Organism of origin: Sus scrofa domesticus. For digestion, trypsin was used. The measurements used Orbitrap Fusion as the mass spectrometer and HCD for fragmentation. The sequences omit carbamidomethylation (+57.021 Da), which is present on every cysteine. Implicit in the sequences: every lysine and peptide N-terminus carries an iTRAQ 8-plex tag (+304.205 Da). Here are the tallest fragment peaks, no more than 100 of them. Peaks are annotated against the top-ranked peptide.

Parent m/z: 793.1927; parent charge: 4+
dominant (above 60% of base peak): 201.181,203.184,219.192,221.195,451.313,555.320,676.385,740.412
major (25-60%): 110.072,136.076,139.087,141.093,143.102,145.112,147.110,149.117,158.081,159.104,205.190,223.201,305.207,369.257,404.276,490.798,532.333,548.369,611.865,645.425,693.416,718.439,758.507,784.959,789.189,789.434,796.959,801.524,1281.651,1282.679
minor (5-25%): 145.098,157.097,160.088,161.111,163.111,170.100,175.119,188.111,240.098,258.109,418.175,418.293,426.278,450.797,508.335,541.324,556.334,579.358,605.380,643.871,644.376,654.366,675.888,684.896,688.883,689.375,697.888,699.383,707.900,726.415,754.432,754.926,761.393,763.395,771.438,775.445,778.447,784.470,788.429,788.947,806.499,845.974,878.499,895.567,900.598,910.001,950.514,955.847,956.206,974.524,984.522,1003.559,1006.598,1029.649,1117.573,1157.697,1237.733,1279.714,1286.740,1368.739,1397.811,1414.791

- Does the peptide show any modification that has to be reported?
  No, none to report.

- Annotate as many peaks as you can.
    136.076 imm Y
  369.257 b1++
  426.278 b2++
  450.797 y5++
  451.313 y1
  490.798 b3++
  548.369 y2
  555.320 b4++
  579.358 y7++
  611.865 b5++
  643.871 y8++
  644.376 y8++ 13C
  676.385 b6++
  699.383 y9-NH3++
  707.900 y9++
  740.412 b7++
  788.947 parent-NH3++++
  789.434 y10++
  796.959 b8++
  801.524 y4
  845.974 y11++
  878.499 b9++
  900.598 y5
  910.001 y12++
  974.524 y13++
  1029.649 y6
  1157.697 y7
  1286.740 y8
  1414.791 y9

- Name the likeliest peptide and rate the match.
  KNEELEQLYQEQEVPRPK 99%

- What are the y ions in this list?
  y1, y2, y4, y5, y6, y7, y8, y9, y10, y11, y12 and y13.

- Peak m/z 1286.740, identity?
  m/z 1286.740 is y8: the last 8 residues (EQEVPRPK), charge 1+.

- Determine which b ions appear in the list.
  b1, b2, b3, b4, b5, b6, b7, b8 and b9.

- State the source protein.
  Pyridoxine-5'-phosphate oxidase (PNPO, A0A4X1UJ47), residues 187 to 204; the same sequence is also encoded elsewhere (other genes: 1).